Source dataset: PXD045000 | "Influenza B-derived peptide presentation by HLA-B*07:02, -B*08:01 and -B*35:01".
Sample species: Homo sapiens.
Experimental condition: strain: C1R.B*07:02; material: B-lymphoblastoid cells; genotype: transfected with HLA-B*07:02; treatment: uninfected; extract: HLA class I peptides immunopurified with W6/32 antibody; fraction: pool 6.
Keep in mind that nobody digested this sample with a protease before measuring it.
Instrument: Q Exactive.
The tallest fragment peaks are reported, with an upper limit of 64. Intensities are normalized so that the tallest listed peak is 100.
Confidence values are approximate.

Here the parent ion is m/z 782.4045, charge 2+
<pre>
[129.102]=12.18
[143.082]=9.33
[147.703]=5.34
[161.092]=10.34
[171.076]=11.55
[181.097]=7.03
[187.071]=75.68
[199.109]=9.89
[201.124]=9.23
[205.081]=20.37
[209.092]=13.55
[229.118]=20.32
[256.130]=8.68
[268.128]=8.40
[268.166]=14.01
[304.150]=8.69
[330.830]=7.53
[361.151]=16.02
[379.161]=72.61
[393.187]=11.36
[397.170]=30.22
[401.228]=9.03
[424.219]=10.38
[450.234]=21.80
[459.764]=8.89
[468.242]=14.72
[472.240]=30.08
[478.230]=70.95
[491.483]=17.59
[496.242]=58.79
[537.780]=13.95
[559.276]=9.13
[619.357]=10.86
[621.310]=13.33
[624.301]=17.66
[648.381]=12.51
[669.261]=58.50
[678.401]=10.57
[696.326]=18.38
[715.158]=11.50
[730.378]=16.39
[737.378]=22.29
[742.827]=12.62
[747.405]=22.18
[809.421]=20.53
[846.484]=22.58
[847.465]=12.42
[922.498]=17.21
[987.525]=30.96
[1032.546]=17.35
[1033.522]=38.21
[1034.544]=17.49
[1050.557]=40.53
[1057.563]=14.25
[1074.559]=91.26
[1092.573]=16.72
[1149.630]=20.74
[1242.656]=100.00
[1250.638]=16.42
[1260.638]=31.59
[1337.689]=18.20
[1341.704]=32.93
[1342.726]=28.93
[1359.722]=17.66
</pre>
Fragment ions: y2+ (205.081); y3+ (304.150); y5+ (472.240); y6+ (559.276); y7+ (696.326); y8+ (809.421); y9+ (922.498); y10+ (1050.557); y11+ (1149.630); y13+ (1337.689); b10+ (1092.573); b12+ (1260.638); b13+ (1359.722); y2-H2O+ (187.071); y10-H2O+ (1032.546); y10-NH3+ (1033.522); b2-H2O+ (209.092); b4-H2O+ (397.170); b5-H2O+ (496.242); b6-H2O+ (624.301); b7-H2O+ (737.378); b9-H2O+ (987.525); b10-H2O+ (1074.559); b10-H2O++ (537.780); b12-H2O+ (1242.656); b13-H2O+ (1341.704); b13-NH3+ (1342.726); a2+ (199.109); int. TV (201.124); int. VE (229.118); int. SPA (256.130); int. PAV (268.166); int. HSPA (393.187)
Possible sequences:
#1 EPSTVQILHSPAVEG	99%
Molecular formula: C68H110N18O24
Theoretical neutral mass: 1562.7940 Da
Error: +0.3 ppm
Explained intensity: 62%
Bond coverage: 10 of 14
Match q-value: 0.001
From protein: B-cell receptor CD22 (CD22, P20273)
Taxon: Homo sapiens
Precursor neutral mass: 1562.794 Da
Residues the ladder does not order: E1-P2, S3-T4, P11-A12, E14-G15